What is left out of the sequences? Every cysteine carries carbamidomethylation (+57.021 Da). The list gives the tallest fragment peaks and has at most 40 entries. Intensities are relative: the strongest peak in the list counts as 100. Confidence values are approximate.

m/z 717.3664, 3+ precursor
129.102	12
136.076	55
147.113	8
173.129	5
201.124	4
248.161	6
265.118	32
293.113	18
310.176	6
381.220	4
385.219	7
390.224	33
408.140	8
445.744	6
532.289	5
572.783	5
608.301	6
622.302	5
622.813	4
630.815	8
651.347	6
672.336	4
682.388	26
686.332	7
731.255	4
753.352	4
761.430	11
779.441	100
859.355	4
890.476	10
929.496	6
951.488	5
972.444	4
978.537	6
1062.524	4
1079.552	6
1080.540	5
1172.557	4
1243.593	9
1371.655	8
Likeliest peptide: YEDADHKLSLAQPPSLHTK
Match probability: 0.99
Mods: none | Formula: C95H148N26O31 | Explained intensity: 86% | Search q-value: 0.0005 | Protein: Alpha-2-macroglobulin (LOC127362165, A0A8P4G730) | Precursor neutral mass: 2149.077 Da | Termini: one end was not made by the enzyme | Order not fixed by the main ion series: Y1-E2, A4-K7, S9-L10, P14-L16
Peak annotations: 779.44 is y7, 136.08 is imm Y, 390.22 is y7++, 265.12 is a2, 682.39 is y6, 293.11 is b2, 129.10 is y1-H2O, 761.43 is y7-H2O, 890.48 is y8-NH3, 1243.59 is b11, 1371.66 is b12, 408.14 is b3, 147.11 is y1, 385.22 is y3, 686.33 is b12++, 978.54 is y9, 248.16 is y2, 445.74 is y8-NH3++, 929.50 is y17++, 532.29 is internal PPSLH, 173.13 is internal LS-CO, 622.30 is b11++, 859.36 is b7, 1172.56 is b10, 972.44 is b8, 381.22 is y7-H2O++, 201.12 is internal LS

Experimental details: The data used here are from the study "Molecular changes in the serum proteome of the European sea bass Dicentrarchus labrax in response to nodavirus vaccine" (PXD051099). Material from Dicentrarchus labrax was analysed. Sample details: material: blood serum. Protease used: trypsin. Source instrument: Orbitrap Exploris 480.